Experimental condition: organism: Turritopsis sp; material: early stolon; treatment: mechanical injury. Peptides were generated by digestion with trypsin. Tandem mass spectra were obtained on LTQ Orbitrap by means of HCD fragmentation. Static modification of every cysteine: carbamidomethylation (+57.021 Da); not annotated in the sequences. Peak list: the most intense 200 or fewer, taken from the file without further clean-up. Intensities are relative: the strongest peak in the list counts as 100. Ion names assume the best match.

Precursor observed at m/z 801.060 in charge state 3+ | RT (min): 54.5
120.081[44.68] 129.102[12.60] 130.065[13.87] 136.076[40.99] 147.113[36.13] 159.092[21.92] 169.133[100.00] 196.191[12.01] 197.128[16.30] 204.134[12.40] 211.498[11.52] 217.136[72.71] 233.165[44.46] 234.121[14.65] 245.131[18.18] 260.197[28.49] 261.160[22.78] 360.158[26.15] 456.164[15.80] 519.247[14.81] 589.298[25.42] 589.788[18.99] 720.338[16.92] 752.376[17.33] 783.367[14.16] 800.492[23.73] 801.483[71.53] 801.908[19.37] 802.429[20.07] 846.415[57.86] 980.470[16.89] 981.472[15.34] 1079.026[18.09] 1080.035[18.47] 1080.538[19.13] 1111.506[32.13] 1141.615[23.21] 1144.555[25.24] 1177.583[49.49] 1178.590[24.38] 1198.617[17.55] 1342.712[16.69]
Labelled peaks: 147.113 -> y1; 260.197 -> y2; 1177.583 -> y10; 1079.026 -> y19 2+; 245.131 -> b2; 360.158 -> b3; 1111.506 -> b10; 129.102 -> y1-H2O; 217.136 -> a2; 136.076 -> immonium Y; 1178.590 -> y10 isotope
Potential peptides:
#1 LMDIDSEHLGIPDQDYDAIIK | 90%
PTMs: none
Share of listed intensity explained: 31%
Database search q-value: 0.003
Neutral mass: 2400.158 Da
Order not shown by the fragments: L1-M2, I4-G10, P12-I19